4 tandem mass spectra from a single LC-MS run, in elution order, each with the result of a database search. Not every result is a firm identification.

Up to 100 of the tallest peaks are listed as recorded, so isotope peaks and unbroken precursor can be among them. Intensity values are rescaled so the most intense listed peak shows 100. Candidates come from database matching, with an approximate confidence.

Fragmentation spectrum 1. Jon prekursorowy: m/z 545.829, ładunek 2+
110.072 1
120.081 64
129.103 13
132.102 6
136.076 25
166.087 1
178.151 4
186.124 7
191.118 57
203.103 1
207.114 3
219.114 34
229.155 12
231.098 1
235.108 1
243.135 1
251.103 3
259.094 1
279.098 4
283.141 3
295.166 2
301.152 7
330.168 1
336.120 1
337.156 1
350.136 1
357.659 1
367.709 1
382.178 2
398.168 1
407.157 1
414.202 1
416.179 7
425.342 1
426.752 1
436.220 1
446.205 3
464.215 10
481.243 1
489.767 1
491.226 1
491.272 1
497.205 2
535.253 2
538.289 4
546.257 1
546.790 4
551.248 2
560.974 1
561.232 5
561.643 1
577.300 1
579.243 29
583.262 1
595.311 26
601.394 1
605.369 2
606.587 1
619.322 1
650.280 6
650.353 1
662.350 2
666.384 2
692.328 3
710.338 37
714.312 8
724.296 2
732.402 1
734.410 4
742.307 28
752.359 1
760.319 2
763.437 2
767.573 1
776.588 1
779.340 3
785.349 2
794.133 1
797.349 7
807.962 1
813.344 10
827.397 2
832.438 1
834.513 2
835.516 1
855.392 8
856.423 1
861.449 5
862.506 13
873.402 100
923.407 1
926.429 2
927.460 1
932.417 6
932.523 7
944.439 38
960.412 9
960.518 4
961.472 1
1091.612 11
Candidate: unknown

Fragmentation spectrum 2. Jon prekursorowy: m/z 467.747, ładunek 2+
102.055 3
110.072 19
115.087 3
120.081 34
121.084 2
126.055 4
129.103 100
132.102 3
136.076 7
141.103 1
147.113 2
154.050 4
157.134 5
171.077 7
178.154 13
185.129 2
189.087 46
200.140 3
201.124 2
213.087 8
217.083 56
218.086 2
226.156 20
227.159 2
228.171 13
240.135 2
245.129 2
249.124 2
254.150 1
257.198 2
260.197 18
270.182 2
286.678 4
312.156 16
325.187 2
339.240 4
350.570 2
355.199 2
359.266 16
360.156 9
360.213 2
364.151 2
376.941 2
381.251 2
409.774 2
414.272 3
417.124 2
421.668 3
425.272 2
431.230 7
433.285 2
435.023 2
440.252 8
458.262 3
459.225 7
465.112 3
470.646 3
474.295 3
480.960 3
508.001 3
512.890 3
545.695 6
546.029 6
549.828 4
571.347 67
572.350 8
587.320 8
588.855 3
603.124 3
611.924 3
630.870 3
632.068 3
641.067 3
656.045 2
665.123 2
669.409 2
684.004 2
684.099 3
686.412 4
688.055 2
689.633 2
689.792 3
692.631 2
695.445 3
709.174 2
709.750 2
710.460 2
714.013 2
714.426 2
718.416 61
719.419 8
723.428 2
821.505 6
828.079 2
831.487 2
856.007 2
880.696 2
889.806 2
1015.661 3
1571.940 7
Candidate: SEFPDVKI (prob. 0.95)
Calculated mass: 933.4807 Da
Source protein: Signal peptide peptidase-like 2A (SPPL2A, Q8TCT8)
Species: Homo sapiens
Peak identities:
  102.055 Imm-E
  120.081 Imm-F
  121.084 Imm-F isotope
  132.102 y1
  189.087 a2
  213.087 PD internal
  217.083 b2
  218.086 b2 isotope
  228.171 VK internal
  245.129 FP internal
  260.197 y2
  312.156 PDV internal
  359.266 y3
  360.156 FPD internal
  364.151 b3
  440.252 PDVK internal
  459.225 FPDV internal
  474.295 y4
  571.347 y5
  572.350 y5 isotope
  718.416 y6
  719.419 y6 isotope

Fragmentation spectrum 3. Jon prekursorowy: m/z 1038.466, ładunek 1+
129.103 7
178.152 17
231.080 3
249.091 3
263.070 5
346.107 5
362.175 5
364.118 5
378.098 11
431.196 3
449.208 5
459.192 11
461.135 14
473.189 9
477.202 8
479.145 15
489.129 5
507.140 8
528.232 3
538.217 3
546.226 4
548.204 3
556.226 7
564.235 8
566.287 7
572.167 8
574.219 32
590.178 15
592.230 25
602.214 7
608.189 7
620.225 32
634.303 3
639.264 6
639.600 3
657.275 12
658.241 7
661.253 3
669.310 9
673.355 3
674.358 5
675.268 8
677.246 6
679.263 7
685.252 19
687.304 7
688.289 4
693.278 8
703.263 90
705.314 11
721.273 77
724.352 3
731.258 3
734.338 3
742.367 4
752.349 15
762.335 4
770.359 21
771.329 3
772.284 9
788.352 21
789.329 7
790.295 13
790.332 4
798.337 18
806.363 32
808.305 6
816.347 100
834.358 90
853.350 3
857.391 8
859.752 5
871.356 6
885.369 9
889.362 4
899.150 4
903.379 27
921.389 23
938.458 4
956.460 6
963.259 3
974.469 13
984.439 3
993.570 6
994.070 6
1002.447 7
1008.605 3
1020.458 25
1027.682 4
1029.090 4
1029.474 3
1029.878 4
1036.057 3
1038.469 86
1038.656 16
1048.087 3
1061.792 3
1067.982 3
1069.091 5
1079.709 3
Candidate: LEDDM[Oxidation]TISV (prob. 0.90)
Calculated mass: 1037.4587 Da
Source protein: Squalene synthase (FDFT1, P37268)
Species: Homo sapiens
Peak identities:
  231.080 M[Oxidation]T-H2O internal
  249.091 M[Oxidation]T internal
  263.070 DM[Oxidation] internal
  346.107 DM[Oxidation]T-H2O internal
  362.175 M[Oxidation]TI internal
  364.118 DM[Oxidation]T internal
  378.098 DDM[Oxidation] internal
  449.208 M[Oxidation]TIS internal
  473.189 b4
  477.202 DM[Oxidation]TI internal
  479.145 DDM[Oxidation]T internal
  507.140 EDDM[Oxidation] internal
  556.226 b5-CH4SO
  566.287 y5
  592.230 a5
  602.214 b5-H2O
  620.225 b5
  657.275 b6-CH4SO
  693.278 a6
  703.263 b6-H2O
  721.273 b6
  770.359 b7-CH4SO
  806.363 a7
  816.347 b7-H2O
  834.358 b7
  857.391 b8-CH4SO
  903.379 b8-H2O
  921.389 b8
  974.469 p-CH4SO
  1020.458 p-H2O
  1038.469 p

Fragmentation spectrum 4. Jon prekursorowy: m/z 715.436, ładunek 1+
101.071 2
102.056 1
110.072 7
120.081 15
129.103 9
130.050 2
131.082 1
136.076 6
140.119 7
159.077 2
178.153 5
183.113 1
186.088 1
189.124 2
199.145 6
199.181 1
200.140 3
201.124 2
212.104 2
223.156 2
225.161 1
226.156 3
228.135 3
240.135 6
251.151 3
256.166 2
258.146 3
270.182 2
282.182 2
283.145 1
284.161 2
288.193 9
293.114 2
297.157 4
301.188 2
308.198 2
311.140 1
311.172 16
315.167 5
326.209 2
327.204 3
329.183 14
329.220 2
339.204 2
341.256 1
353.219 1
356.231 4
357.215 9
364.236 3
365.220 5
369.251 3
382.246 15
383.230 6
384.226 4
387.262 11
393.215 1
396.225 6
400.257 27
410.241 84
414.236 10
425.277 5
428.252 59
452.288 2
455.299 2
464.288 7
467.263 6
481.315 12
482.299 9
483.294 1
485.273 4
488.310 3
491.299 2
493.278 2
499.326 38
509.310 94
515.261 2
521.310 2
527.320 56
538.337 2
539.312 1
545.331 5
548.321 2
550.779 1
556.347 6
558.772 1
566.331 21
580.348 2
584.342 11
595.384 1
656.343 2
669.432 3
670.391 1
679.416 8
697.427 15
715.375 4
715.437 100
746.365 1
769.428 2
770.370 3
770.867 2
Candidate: GLGTVVGL (prob. 0.95)
Calculated mass: 714.4276 Da
Source protein: Histone-lysine N-methyltransferase ASH1L (ASH1L, Q9NR48)
Species: Homo sapiens
Peak identities:
  131.082 GT-CO internal
  159.077 GT internal
  183.113 TV-H2O internal
  189.124 y2
  199.145 VV internal
  200.140 a3
  201.124 TV internal
  228.135 b3
  240.135 GTV-H2O internal
  256.166 VVG internal
  258.146 GTV internal
  270.182 y3-H2O
  288.193 y3
  301.188 a4
  311.172 b4-H2O
  329.183 b4
  357.215 GTVV internal
  369.251 y4-H2O
  387.262 y4
  400.257 a5
  410.241 b5-H2O
  428.252 b5
  488.310 y5
  499.326 a6
  509.310 b6-H2O
  527.320 b6
  545.331 y6
  556.347 a7
  566.331 b7-H2O
  584.342 b7
  697.427 p-H2O
  715.437 p

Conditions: The sample under study is from Homo sapiens. Recorded for this sample: strain: ECN90 beta-cell line; material: pancreatic beta cells; treatment: interferon-alpha; fraction: even HPLC fractions pool. Sample preparation did not include digestion with a protease. Instrument = Q Exactive HF.